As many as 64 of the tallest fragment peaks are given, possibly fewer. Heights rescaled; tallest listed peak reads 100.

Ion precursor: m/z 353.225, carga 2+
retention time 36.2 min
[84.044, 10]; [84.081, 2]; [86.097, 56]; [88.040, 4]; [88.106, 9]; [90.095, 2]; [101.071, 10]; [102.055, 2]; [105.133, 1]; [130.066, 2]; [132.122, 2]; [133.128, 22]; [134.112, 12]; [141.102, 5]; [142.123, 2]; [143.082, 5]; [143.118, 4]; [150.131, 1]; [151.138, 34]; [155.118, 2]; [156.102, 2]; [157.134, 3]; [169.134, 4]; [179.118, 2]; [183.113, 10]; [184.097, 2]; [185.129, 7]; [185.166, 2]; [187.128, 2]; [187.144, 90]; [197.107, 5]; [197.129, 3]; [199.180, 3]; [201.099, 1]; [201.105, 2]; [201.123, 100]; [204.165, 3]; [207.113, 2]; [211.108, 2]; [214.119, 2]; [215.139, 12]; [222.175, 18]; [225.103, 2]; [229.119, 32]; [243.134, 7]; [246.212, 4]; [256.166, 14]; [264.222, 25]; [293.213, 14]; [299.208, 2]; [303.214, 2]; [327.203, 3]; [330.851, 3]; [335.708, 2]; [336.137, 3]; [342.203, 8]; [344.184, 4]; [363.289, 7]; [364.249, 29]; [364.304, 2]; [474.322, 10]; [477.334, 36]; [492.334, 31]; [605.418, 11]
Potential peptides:
  DIIAAAK[Label:2H(4)], more likely than not, 80%
  DLLAAAK[Label:2H(4)], less likely, 20%
Fragment matches under the best match:
201.12 → a2
86.10 → Imm-L/I
477.33 → y5
151.14 → y1
229.12 → b2
364.25 → y4
133.13 → y1-H2O
222.18 → y2
293.21 → y3
256.17 → internal IAA
134.11 → y1-NH3
342.20 → b3
185.13 → internal IA
143.08 → internal AA
88.04 → a1
327.20 → internal IAAA
157.13 → internal IA-CO
204.17 → y2-H2O
211.11 → b2-H2O
214.12 → internal AAA

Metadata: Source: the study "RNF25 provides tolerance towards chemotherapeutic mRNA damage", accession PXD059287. Species: Homo sapiens. Sample details: strain: HAP1; material: cells; dose: 5 µM; time: 4 hours; extract: diGly (ubiquitin remnant) peptide enrichment. The proteins underwent trypsin digestion. For these measurements the instrument was Q Exactive Plus and fragmentation was done by HCD.